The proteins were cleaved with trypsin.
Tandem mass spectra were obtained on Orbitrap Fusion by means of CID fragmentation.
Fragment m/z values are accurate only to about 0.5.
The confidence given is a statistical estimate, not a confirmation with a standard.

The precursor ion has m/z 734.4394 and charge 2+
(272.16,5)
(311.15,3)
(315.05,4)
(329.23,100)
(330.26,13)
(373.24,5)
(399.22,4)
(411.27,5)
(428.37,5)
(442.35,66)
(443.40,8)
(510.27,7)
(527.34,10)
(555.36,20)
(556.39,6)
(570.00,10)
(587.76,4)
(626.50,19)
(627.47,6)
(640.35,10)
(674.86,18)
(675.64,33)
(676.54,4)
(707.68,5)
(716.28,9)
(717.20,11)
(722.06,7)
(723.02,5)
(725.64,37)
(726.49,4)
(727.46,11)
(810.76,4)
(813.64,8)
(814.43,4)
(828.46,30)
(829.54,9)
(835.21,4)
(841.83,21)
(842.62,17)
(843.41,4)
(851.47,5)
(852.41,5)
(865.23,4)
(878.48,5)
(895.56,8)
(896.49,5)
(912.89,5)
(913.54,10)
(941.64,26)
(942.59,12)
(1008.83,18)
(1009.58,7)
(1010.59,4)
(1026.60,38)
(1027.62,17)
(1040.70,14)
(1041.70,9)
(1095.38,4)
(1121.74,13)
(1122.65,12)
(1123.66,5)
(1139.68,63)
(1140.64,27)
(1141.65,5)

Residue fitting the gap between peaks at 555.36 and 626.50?
Here the gap is 71.14, a match for alanine (A) with its residue mass of 71.04.

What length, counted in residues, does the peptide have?
14 amino acid residues.

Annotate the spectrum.
329.23 y3 +PGR, 442.35 y4 +I, 555.36 y5 +L, 626.50 y6 +A, 727.46 y7 +T, 828.46 y8 +T, 941.64 y9 +I, 1040.70 y10 +V, 315.05 b3 +QAD, 428.37 b4 +I, 527.34 b5 +V, 640.35 b6 +I, 913.54 b9 +TTA, 1026.60 b10 +L, 1139.68 b11 +I, 311.15 y3-H2O, 411.27 b4-NH3, 510.27 b5-NH3, 895.56 b9-H2O, 1009.58 b10-NH3, 1121.74 b11-H2O, 725.64 prec-H2O^2, 443.40 y4 M+1, 556.39 y5 M+1, 627.47 y6 M+1, 829.54 y8 M+1, 942.59 y9 M+1, 1010.59 b10-NH3 M+1, 1027.62 b10 M+1, 1041.70 y10 M+1, 1140.64 b11 M+1

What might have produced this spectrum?
1. QADIVITTALIPGR	0.99

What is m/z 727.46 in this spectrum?
Ion: y7. m/z: 727.46. Corresponds to the last 7 residues (TALIPGR), charge 1+.

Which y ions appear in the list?
y3, y4, y5, y6, y7, y8, y9 and y10.

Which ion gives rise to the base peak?
mz=329.23; ion=y3; description=the last 3 residues (PGR), charge 1+

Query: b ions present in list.
b3, b4, b5, b6, b9, b10 and b11.